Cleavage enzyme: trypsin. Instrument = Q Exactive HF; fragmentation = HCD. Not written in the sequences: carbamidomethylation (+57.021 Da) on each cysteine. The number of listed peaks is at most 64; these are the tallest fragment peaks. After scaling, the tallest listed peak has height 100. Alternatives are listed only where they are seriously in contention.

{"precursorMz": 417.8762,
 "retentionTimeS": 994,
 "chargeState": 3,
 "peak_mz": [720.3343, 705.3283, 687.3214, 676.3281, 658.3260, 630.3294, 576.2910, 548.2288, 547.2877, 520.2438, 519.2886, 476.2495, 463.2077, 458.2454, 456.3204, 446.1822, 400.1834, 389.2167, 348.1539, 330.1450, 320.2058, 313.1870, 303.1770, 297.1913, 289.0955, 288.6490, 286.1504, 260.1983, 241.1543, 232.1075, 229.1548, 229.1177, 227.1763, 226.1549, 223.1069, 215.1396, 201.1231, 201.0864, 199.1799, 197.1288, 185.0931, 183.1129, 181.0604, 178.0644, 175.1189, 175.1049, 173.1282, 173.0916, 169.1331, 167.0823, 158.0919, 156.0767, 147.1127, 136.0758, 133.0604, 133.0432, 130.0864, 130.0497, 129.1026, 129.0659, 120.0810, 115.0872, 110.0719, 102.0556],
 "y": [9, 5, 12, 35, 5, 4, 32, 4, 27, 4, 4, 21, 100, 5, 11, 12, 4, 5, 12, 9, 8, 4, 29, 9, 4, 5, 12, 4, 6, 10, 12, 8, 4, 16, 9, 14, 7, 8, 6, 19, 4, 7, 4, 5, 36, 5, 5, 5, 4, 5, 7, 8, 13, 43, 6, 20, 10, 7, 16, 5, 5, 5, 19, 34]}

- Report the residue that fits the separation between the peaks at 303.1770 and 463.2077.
  The gap is 160.0307, which matches cysteine (C) with carbamidomethylation, residue mass 160.0306.

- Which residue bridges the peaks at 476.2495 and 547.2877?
  The difference is 71.0382, which corresponds to alanine (A), residue mass 71.0371.

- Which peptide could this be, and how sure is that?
  * KPSYAEICQR	firm

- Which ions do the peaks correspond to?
  175.12 is y1, 303.18 is y2, 463.21 is y3, 232.11 is y3++, 576.29 is y4, 288.65 is y4++, 705.33 is y5, 226.15 is b2, 313.19 is b3, 476.25 is b4, 547.29 is b5, 676.33 is b6, 158.09 is y1-NH3, 286.15 is y2-NH3, 446.18 is y3-NH3, 687.32 is y5-H2O, 519.29 is a5, 167.08 is internal-PS-H2O, 173.09 is internal-AE-CO, 185.09 is internal-PS, 201.09 is internal-AE, 289.10 is internal-CQ, 330.15 is internal-PSY-H2O, 348.15 is internal-PSY, 102.06 is imm. E, 133.04 is imm. C(cam), 136.08 is imm. Y

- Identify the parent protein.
  La-related protein 4B (LARP4B, Q92615), residues 647 to 656.

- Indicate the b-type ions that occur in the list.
  b2, b3, b4, b5 and b6.

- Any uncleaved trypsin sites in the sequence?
  None were missed.

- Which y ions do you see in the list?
  y1, y2, y3, y4 and y5.